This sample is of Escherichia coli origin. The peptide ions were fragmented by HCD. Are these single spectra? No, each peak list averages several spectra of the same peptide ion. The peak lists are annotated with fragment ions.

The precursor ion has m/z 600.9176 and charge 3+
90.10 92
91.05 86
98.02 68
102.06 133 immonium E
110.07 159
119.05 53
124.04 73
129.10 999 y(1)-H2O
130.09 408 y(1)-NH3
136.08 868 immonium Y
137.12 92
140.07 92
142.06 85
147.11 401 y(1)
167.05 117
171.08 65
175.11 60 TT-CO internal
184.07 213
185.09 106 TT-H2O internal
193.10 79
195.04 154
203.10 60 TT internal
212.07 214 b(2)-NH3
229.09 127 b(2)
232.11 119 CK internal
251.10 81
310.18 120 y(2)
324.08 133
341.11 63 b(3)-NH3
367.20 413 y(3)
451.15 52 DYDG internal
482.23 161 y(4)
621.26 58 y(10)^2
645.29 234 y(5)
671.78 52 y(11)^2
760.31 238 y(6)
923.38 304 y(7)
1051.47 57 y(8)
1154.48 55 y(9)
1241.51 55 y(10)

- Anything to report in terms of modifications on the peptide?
  None.

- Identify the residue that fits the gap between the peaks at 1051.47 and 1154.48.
  The gap equals 103.01 and corresponds to cysteine (C), which has a residue mass of 103.01.

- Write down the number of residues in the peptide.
  It has 15 residues.

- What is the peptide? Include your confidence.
  NNETTSCKYDYDGYK
Assignment confidence: very high, 99%